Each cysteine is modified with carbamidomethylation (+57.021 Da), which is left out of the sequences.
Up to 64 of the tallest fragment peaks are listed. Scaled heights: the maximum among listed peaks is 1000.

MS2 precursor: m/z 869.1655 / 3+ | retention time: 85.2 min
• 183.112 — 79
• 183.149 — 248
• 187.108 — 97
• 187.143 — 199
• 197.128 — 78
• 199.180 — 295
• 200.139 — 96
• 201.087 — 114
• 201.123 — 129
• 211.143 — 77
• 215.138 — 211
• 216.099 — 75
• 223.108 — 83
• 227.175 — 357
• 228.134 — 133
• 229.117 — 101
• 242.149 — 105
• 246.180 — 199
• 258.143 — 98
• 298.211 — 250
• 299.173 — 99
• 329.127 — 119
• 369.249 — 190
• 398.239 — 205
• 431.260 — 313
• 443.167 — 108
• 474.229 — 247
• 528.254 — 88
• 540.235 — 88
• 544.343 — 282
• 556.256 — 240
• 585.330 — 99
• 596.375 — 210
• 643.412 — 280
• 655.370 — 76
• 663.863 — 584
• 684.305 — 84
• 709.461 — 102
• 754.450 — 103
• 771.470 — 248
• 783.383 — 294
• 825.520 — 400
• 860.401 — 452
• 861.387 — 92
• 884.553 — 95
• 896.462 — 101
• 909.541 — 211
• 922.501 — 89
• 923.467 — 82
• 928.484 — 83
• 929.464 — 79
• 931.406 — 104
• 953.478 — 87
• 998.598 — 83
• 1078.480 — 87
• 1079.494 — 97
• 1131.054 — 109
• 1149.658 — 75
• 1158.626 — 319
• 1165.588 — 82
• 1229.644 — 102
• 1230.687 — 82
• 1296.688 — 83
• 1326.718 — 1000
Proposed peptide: LLALAGGLAELSGIPACNLQVLGQVK (prob. 98%)
Modified residues: only the fixed ones | Elemental formula: C116H201N31O34S | Share of listed intensity explained: 63% | Bonds covered: 14 of 25 | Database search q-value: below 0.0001 | Source protein: Nop domain-containing protein (PTTT1_LOCUS27434, A0A8J9TEI3) | Position in protein: 228-253 | Taxon: Phaeodactylum tricornutum | Observed mass: 2604.475 Da
Interpreted peaks: {"183.112": "internal LS-H2O", "183.149": "internal IP-CO", "199.180": "a2", "200.139": "internal NL-CO", "201.087": "internal AE", "201.123": "internal LS", "211.143": "internal IP", "227.175": "b2", "228.134": "internal NL", "242.149": "internal LQ", "246.180": "y2", "258.143": "internal LSG", "298.211": "b3", "299.173": "internal LGQ", "329.127": "internal PAC", "369.249": "internal LALA", "398.239": "internal QVLG", "431.260": "y4", "443.167": "internal PACN", "544.343": "y5", "556.256": "internal PACNL", "596.375": "b7", "643.412": "y6", "663.863": "y12(2+)", "709.461": "b8", "754.450": "y7-NH3", "771.470": "y7", "884.553": "y8", "909.541": "b10", "998.598": "y9", "1158.626": "y10", "1326.718": "y12"}

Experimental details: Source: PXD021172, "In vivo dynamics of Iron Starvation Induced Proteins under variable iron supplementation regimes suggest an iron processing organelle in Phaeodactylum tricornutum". The sample was obtained from Phaeodactylum tricornutum. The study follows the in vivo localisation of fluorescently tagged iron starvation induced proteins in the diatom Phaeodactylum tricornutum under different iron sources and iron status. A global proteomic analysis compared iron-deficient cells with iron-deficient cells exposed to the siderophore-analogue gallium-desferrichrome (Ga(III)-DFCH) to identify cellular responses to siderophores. Sample details: material: cells. Proteolysis was carried out with trypsin. What were the spectra measured on? Q Exactive Plus.